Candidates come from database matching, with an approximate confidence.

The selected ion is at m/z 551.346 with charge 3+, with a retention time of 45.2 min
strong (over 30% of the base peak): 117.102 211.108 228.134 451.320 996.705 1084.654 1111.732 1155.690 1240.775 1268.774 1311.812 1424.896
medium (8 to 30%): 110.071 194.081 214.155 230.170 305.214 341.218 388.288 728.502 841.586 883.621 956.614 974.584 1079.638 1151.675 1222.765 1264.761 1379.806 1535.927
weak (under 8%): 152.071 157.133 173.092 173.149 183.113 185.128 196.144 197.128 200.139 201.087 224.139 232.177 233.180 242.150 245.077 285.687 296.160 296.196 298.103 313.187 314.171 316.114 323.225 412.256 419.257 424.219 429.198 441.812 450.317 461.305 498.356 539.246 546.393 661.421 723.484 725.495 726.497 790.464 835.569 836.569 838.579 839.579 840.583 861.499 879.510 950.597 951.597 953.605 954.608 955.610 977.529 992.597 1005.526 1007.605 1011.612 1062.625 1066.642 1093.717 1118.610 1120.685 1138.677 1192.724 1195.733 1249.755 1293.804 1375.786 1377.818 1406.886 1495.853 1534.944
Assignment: VQLAEDLK[TMTpro]K[TMTpro]
Confidence: very strong, 99%
Modifications: a TMTpro tag on K8 and a TMTpro tag on K9 | Formula: C62[13C]14H132N14[15N]4O21 | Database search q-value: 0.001 | From protein: Dynamin-like GTPase OPA1, mitochondrial (Opa1, Q2TA68) | Location: 933-941 | Precursor neutral mass: 1651.016 Da | Residues the ladder does not order: V1-Q2
Assigned peaks: 451.320 y1, 883.621 y2, 996.705 y3, 1111.732 y4, 1240.775 y5, 1311.812 y6, 1424.896 y7, 228.134 b2, 341.218 b3, 412.256 b4, 1093.717 y4-H2O, 1222.765 y5-H2O, 1293.804 y6-H2O, 1406.886 y7-H2O, 1534.944 y8-H2O, 1535.927 y8-NH3, 211.108 b2-NH3, 200.139 a2, 157.133 internal LA-CO, 173.092 internal AE-CO, 185.128 internal LA, 201.087 internal AE, 214.155 internal QL-CO, 242.150 internal QL, 245.077 internal ED, 296.160 internal LAE-H2O, 298.103 internal AED-H2O, 313.187 internal QLA, 314.171 internal LAE, 316.114 internal AED, 429.198 internal LAED, 546.393 internal LK[TMTpro], 661.421 internal DLK[TMTpro], 790.464 internal EDLK[TMTpro], 305.214 tag ion

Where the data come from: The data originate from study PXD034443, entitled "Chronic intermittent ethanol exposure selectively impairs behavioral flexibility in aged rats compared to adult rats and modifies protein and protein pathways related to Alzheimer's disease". Source organism: Rattus norvegicus. Recorded for this sample: material: hippocampus; time: young adult (8 weeks old at start); tmt mix: ethanol gavage and water gavage rats; fraction: 24. Proteins were cut into peptides with trypsin. MS used: Q Exactive HF.